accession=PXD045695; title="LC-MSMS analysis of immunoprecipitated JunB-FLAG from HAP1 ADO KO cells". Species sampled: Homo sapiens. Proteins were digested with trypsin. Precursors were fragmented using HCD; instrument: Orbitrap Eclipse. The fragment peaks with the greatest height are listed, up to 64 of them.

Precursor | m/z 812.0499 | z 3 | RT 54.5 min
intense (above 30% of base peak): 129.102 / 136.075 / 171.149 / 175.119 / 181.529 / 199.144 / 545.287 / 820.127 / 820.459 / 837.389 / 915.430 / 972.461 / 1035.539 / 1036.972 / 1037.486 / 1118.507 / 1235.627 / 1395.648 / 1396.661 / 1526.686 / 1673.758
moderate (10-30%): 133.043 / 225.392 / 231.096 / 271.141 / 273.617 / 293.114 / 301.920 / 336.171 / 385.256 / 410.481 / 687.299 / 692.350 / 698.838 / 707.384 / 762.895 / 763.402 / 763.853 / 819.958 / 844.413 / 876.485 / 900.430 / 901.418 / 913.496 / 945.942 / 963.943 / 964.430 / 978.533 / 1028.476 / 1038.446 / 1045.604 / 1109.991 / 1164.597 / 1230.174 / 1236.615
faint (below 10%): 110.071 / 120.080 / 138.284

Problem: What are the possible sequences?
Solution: {"VVYENGVFMC[Carbamidomethyl]AEGTGKFC[Carbamidomethyl]PLR": "99%"}

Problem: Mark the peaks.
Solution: {"y1": 175.119, "y3": 385.256, "y4": 545.287, "y5": 692.350, "y6": 820.459, "y8": 978.533, "y9": 1035.539, "y10": 1164.597, "y11": 1235.627, "y12": 1395.648, "y13": 1526.686, "y13²⁺": 763.853, "y14": 1673.758, "y14²⁺": 837.389, "y16²⁺": 915.430, "y17²⁺": 972.461, "y18²⁺": 1036.972, "y19²⁺": 1118.507, "b2": 199.144, "y17-NH3²⁺": 963.943, "y18-NH3²⁺": 1028.476, "y19-NH3²⁺": 1109.991, "a2": 171.149, "int. NGV": 271.141, "int. YE": 293.114, "imm. F": 120.080, "imm. C(cam)": 133.043, "imm. Y": 136.075, "y12 13C": 1396.661}

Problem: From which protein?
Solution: Dihydropyrimidinase-related protein 5 (DPYSL5, Q9BPU6), residues 445 to 465.

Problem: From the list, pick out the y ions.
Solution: y1, y3, y4, y5, y6, y8, y9, y10, y11, y12, y13, y14, y16, y17, y18 and y19.

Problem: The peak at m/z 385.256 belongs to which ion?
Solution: The peak at m/z 385.256 belongs to y3, i.e. the last 3 residues (PLR), charge 1+.